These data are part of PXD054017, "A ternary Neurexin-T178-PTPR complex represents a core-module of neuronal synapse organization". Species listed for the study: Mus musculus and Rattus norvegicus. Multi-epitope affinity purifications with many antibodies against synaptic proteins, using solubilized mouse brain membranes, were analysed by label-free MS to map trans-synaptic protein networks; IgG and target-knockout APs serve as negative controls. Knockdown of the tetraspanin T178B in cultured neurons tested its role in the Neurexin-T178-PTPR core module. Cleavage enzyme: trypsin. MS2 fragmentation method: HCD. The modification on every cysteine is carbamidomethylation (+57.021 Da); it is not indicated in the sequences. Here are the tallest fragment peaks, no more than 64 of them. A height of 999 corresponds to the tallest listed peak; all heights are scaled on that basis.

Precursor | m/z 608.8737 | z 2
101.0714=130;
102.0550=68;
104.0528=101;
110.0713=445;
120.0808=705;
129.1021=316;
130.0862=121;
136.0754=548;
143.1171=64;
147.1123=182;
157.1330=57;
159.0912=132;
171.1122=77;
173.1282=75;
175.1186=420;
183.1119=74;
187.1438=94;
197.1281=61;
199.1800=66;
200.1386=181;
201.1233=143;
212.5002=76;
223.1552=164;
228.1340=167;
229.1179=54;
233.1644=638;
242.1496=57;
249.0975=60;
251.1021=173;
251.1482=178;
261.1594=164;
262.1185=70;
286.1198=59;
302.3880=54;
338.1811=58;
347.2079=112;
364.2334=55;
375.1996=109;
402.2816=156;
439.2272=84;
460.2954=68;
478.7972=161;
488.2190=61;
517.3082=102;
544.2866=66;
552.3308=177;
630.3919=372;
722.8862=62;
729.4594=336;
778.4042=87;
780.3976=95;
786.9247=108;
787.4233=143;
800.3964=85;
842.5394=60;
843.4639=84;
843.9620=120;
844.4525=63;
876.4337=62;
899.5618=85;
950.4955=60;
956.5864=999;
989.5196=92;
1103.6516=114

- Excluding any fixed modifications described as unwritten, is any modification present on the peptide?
  Nope.

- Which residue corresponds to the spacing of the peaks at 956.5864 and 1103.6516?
  The distance between the peaks is 147.0652, which fits the residue mass of phenylalanine (F), 147.0684.

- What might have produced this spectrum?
  LFGGLVLDVKR, almost certain, 99%

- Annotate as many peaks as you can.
  m/z 120.0808: Imm-F
m/z 143.1171: int(GL-CO)
m/z 171.1122: int(GL)
m/z 175.1186: y1
m/z 201.1233: int(LD-CO)
m/z 228.1340: int(GGL)
m/z 229.1179: int(LD)
m/z 233.1644: a2
m/z 261.1594: b2
m/z 262.1185: int(FGG)
m/z 347.2079: a4
m/z 375.1996: b4
m/z 402.2816: y3
m/z 478.7972: y9^2+
m/z 517.3082: y4
m/z 552.3308: y10^2+
m/z 630.3919: y5
m/z 729.4594: y6
m/z 842.5394: y7
m/z 899.5618: y8
m/z 956.5864: y9
m/z 1103.6516: y10

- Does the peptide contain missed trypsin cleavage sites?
  1 left uncut: after K10.

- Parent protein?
  Electroneutral sodium bicarbonate exchanger 1 (Slc4a8, Q8JZR6, Mus musculus), residues 449 to 459; number of other genes with the same peptide: 1.